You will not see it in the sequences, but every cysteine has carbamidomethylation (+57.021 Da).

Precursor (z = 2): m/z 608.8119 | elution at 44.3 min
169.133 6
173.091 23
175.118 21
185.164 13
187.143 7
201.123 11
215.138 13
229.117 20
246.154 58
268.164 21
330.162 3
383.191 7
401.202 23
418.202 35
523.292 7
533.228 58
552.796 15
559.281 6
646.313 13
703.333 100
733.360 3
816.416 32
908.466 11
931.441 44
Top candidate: TVEALGLGEN(deam)GR (0.85)
Modified residues: deamidation on N10; Chemical formula: C50H85N15O20; Calculated mass: 1215.6095 Da; Error: -0.2 ppm; Measured neutral mass: 1215.609 Da
Assignments: 175.118 y1; 533.228 y5; 646.313 y6; 703.333 y7; 816.416 y8; 201.123 b2; 330.162 b3; 401.202 b4; 383.191 b4-H2O; 229.117 VE internal

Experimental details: Shotgun palaeoproteomics of ancient human dental calculus from Mongol-era elite individuals in permafrost burials was used to detect dietary proteins, especially milk proteins from yak, horse, cattle and sheep/goat. Calculus from 11 adult individuals was analysed, one run per individual, with no experimental groups. The sample: organism: Homo sapiens; material: dental calculus (archaeological); extract: SP3 protein extraction, trypsin digest. Peptides were generated by digestion with trypsin.